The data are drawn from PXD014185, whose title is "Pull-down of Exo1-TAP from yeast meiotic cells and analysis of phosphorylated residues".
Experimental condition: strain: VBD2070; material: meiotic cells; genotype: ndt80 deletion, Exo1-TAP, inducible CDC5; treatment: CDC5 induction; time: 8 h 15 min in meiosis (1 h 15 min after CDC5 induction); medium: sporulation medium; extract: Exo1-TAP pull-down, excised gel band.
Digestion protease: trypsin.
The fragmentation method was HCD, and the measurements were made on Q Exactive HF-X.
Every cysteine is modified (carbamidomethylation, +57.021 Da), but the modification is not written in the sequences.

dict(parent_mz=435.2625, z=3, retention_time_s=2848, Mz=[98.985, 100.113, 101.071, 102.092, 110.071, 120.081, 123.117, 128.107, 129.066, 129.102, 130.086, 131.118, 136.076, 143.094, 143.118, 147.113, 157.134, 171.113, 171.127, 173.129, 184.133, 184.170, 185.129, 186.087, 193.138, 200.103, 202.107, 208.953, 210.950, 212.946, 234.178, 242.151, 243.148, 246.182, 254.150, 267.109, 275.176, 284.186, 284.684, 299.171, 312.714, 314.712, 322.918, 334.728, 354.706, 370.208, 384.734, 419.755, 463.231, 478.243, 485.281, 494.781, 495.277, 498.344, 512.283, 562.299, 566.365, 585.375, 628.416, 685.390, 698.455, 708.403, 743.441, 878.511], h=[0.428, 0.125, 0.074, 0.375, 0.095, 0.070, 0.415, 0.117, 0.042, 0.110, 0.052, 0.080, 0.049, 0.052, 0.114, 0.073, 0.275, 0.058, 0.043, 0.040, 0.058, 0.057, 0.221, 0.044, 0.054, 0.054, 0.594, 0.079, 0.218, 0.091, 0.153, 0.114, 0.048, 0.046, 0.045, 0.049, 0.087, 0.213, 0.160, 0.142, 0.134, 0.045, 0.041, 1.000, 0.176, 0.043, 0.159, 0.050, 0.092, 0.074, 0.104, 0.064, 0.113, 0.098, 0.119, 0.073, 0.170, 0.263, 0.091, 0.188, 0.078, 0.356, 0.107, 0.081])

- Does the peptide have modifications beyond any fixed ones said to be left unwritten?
  No.

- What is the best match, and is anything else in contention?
  IALQGIPVHEVK, secure, 99%

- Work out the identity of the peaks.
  {"y6": 708.40, "a2": 157.13, "b2": 185.13, "y6^2": 354.71, "y4": 512.28, "y9-17^2": 495.28, "y1-18": 129.10, "imm(H)": 110.07, "y8": 878.51, "imm(Q)": 101.07, "y1": 147.11, "y9-18^2": 494.78, "y1-17": 130.09, "y2": 246.18}

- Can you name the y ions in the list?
  y1, y2, y4, y6 and y8.

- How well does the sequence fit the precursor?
  Expected m/z 435.2626; deviation -0.2 ppm.